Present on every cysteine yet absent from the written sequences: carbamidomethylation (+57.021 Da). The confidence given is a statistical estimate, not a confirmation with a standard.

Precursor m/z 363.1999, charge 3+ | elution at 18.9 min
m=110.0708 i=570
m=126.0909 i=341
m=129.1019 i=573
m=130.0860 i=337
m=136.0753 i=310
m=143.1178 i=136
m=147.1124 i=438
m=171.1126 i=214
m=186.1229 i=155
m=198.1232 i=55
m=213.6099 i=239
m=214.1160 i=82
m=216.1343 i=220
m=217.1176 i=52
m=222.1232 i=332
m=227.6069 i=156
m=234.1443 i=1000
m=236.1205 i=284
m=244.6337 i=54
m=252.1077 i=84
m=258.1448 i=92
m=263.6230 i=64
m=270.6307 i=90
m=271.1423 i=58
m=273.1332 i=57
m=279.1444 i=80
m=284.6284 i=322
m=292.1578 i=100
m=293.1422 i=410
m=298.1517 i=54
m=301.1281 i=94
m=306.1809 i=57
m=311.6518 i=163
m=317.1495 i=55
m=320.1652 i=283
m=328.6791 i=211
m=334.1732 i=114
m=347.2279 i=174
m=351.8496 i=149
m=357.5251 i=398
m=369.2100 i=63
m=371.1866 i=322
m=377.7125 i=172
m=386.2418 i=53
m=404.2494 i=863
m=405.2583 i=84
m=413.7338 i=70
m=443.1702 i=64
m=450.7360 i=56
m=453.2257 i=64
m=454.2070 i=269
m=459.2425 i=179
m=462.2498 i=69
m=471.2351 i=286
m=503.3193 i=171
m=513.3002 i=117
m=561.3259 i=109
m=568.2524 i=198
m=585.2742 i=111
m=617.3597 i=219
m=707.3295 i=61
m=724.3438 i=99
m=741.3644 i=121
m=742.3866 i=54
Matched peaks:
110.0708	Imm-H
129.1019	y1-H2O
130.0860	y1-NH3
136.0753	Imm-Y
143.1178	a1
147.1124	y1
171.1126	b1
186.1229	int NV-CO
214.1160	int NV
216.1343	y2-H2O
217.1176	y2-NH3
227.6069	b3-NH3++
234.1443	y2
236.1205	b3++
252.1077	int HN
258.1448	int GLS
273.1332	int YH-CO
284.6284	b4-NH3++
293.1422	b4++
301.1281	int YH
306.1809	a2
317.1495	b2-NH3
334.1732	b2
347.2279	y3
357.5251	parent-NH3+++
371.1866	b6++
377.7125	y7++
386.2418	y4-H2O
404.2494	y4
450.7360	y8-NH3++
453.2257	b3-H2O
454.2070	b3-NH3
459.2425	y8++
471.2351	b3
503.3193	y5
568.2524	b4-NH3
585.2742	b4
617.3597	y6
724.3438	b6-NH3
741.3644	b6
Candidate: (+42.01)-KYHNVGLSK, high, 99%
PTMs: acetylation on the N-terminus | Molecular formula: C49H78N14O14 | Calculated mass: 1086.5822 Da | Matched intensity: 76% | Source protein: Heterogeneous nuclear ribonucleoprotein D0 (HNRNPD, Q14103) | Position in protein: 243-251 | Taxon: Homo sapiens | Order taken from the database: none

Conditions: The sample was obtained from Homo sapiens. Digestion was done with trypsin. The data were collected using HCD fragmentation.